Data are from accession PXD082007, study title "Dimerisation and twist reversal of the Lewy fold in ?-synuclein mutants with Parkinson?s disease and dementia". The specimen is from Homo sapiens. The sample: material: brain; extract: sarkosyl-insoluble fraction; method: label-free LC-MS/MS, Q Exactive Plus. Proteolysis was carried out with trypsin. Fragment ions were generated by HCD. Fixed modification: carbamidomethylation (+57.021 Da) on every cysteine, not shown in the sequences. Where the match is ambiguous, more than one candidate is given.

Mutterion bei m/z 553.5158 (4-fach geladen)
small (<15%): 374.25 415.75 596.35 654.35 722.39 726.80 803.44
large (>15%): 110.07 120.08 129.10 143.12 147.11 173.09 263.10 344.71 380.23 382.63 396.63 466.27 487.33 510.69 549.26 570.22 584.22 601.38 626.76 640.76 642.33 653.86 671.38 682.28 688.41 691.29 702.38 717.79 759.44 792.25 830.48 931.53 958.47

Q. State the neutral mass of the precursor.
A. 2210.034 Da, where the mass equals 4 times (m/z − 1.00728).

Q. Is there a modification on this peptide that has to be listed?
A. Yes, the peptide is modified: deamidation on N5.

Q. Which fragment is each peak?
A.
147.11,y1 +K
374.25,y3 +RA
487.33,y4 +L
601.38,y5 +N
688.41,y6 +S
344.71,y6++
759.44,y7 +A
380.23,y7++
830.48,y8 +A
415.75,y8++
931.53,y9 +T
466.27,y9++
596.35,y11++ +FI
653.86,y12++ +D
792.25,b7
396.63,b7++
510.69,b9++ +ID
584.22,b10++ +F
640.76,b11++ +I
691.29,b12++ +T
726.80,b13++ +A
129.10,y1-H2O
671.38,y6-NH3
682.28,b12-H2O++
549.26,parent-NH3++++
173.09,internal TA
263.10,internal DF
110.07,immonium H
120.08,immonium F

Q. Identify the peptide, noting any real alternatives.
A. {"DDDHN[Deamidated]GHIDFITAASNLRAK": "90%"}

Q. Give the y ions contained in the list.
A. y1, y3, y4, y5, y6, y7, y8, y9, y11 and y12.

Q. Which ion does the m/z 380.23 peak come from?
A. The peak at m/z 380.23 is y7++: the last 7 residues (ASNLRAK), charge 2+.